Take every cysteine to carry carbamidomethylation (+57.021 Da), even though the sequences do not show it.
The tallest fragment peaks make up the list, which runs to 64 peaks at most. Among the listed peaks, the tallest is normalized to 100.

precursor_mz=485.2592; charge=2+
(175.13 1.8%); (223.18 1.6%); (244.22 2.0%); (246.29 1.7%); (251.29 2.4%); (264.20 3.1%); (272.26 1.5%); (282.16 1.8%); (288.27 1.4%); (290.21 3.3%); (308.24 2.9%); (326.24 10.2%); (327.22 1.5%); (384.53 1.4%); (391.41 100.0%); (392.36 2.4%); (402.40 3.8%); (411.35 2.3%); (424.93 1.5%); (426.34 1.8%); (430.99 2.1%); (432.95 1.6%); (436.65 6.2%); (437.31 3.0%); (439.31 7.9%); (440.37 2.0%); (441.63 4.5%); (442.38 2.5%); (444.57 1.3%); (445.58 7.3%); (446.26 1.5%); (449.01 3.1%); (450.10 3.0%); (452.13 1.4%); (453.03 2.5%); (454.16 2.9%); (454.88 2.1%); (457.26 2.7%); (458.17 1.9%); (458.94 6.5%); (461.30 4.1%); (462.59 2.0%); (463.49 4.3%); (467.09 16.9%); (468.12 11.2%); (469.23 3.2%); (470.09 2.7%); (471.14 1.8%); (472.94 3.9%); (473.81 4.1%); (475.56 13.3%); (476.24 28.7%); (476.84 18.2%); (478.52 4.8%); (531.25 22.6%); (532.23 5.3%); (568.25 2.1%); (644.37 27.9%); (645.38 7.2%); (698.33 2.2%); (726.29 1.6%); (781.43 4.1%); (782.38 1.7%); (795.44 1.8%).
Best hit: STHIENIR, probability 99%
Modifications: none; Elemental formula: C40H68N14O14; Explained intensity: 55%; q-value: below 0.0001; Precursor neutral mass: 968.504 Da
Labelled peaks: y6++ = 391.41, p-H2O++ = 476.24, y5 = 644.37, y4 = 531.25, b3 = 326.24, b4 = 439.31, y5 iso1 = 645.38, y4 iso1 = 532.23, y6 = 781.43, y3 = 402.40, b3-H2O = 308.24, b5 = 568.25, b4 iso1 = 440.37, y6 iso1 = 782.38

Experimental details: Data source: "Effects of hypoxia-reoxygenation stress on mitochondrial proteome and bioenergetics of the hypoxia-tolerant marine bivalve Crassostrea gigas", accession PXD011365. The sample originates from Magallana gigas. Conditions of this sample: material: gill mitochondria; extract: phosphoprotein-enriched mitochondrial proteins. Proteins were digested with trypsin. The fragment scans are low resolution (about ±0.5 m/z).